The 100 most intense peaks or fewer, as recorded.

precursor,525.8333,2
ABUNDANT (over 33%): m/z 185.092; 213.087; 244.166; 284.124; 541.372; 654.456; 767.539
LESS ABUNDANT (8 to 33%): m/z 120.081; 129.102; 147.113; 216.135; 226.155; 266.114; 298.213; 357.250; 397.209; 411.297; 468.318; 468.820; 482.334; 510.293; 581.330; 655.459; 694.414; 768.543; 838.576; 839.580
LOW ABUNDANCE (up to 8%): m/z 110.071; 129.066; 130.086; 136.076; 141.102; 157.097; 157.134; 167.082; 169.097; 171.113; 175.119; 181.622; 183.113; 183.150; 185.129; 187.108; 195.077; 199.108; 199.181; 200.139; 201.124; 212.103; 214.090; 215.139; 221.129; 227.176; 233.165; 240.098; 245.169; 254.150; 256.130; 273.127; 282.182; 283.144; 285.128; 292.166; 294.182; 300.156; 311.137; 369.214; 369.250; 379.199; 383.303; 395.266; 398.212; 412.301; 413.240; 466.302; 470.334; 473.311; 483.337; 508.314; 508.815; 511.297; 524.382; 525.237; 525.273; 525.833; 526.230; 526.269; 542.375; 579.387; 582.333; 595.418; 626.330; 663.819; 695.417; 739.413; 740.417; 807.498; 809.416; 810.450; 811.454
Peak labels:
- b3, 284.12
- y2, 244.17
- y6, 654.46
- b2, 213.09
- y5, 541.37
- y7, 767.54
- a2, 185.09
- b4, 397.21
- y8, 838.58
- b6, 581.33
- y9^2, 468.32
- int ALL, 298.21
- int LLAI, 411.30
- y6+i, 655.46
- y3, 357.25
- y1-H2O, 129.10
- b5, 510.29
- y7+i, 768.54
- b7, 694.41
- b3-H2O, 266.11
- y2-H2O, 226.16
- y1, 147.11
- y9^2+i, 468.82
- y8+i, 839.58
- a4, 369.21
- int PA, 169.10
- y4, 470.33
- y5+i, 542.38
- int PAL, 282.18
- int AL, 185.13
- y2+i, 245.17
- int AL-CO, 157.13
- b3+i, 285.13
- b6+i, 582.33
- p^2, 525.83
- int PALL, 395.27
- a3, 256.13
- b4+i, 398.21
- int ALLA, 369.25
- int PA-CO, 141.10
- b8, 807.50
- int PALLA, 466.30
- b7+i, 695.42
- int PALLAI, 579.39
- int LL-CO, 199.18
- y1-NH3, 130.09
- b5+i, 511.30
- b4-H2O, 379.20
- int LLAI+i, 412.30
- int LL, 227.18
- b2-H2O, 195.08
- b2+i, 214.09
Putative peptide: DPALLAIIPK (confidence 99%)
Mods: none; Molecular formula: C50H87N11O13; Matched intensity: 83%; Backbone bonds with an ion: 9 of 9; Precursor neutral mass: 1049.652 Da; Stretches of unproven order: none

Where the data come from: Species: Cricetulus griseus. Sample details: strain: CHO-K1GS (non-antibody producing); material: cell pellet; medium: CD FortiCHO with 4 mM L-glutamine; treatment: cycloheximide before harvest; dose: 100 µg/ml for 5 min; time: 96 h (exponential phase). Digest: trypsin. Instrument: Orbitrap Eclipse, HCD.